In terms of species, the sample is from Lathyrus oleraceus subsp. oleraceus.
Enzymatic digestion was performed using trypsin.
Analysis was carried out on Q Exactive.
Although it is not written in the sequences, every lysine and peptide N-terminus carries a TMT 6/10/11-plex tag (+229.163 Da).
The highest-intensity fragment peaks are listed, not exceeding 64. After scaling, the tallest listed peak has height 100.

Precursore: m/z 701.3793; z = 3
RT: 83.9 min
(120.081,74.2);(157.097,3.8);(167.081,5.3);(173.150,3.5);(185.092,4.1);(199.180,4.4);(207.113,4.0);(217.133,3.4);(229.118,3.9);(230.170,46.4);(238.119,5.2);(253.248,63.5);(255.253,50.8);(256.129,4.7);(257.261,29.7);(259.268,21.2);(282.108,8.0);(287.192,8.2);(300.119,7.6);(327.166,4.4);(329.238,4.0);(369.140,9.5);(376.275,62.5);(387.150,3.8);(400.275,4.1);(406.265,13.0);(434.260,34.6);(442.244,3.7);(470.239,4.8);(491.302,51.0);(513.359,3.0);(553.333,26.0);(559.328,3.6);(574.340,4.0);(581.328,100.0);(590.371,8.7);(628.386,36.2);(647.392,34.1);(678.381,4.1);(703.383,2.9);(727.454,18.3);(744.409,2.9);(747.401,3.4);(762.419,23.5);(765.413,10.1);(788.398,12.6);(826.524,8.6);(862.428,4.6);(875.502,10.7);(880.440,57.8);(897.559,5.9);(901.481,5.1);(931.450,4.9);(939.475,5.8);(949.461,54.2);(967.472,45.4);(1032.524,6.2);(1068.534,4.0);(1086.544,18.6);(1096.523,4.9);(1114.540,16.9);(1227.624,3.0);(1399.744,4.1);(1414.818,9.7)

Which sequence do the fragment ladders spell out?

The neutral mass of the precursor (m/z 701.3793, 3+) is 2101.116 Da.

The y-ion series, read from the C-terminus, with a start of 19.018 (water plus a proton):
y1 376.275: +357.257 = K(+229.16)
y2 491.302: +115.027 = D
y3 590.371: +99.069 = V
y4 647.392: +57.021 = G
y5 762.419: +115.027 = D
y6 875.502: +113.083 = L/I
MH+ - last y ion: 1226.62 = an open gap

Beginning at a proton (1.007), read the b ions from the N-terminus:
b1 287.192: +286.185 = G with the terminal +229.16
b2 434.260: +147.068 = F
b3 581.328: +147.068 = F
b4 678.381: +97.053 = P
b5 765.413: +87.032 = S
b6 880.440: +115.027 = D
b7 967.472: +87.032 = S
b8 1114.540: +147.068 = F
b9 1227.624: +113.084 = L/I

GFFPSDSFLLDGVDK, calculated mass 2101.114 Da, is the peptide that was matched. These steps cannot tell L from I.

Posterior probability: 99%
Interpreted peaks: 120.081 = Imm-F; 157.097 = int(GV); 167.081 = int(PS-H2O); 185.092 = int(PS); 229.118 = int(LD); 230.170 = intact tag; 282.108 = int(PSD-H2O); 287.192 = b1; 300.119 = int(PSD); 376.275 = y1; 387.150 = int(PSDS); 406.265 = a2; 434.260 = b2; 491.302 = y2; 553.333 = a3; 559.328 = y8-H2O++; 581.328 = b3; 590.371 = y3; 647.392 = y4; 678.381 = b4; 744.409 = y5-H2O; 747.401 = b5-H2O; 762.419 = y5; 765.413 = b5; 862.428 = b6-H2O; 875.502 = y6; 880.440 = b6; 939.475 = a7; 949.461 = b7-H2O; 967.472 = b7; 1086.544 = a8; 1096.523 = b8-H2O; 1114.540 = b8; 1227.624 = b9
Another precursor seems to contribute: VALDVVAPSAALPPFGAVQEM[+15.9949]DK (4+), giving 400.275 = b2; 513.359 = b3; 628.386 = b4; 727.454 = b5; 826.524 = b6; 897.559 = b7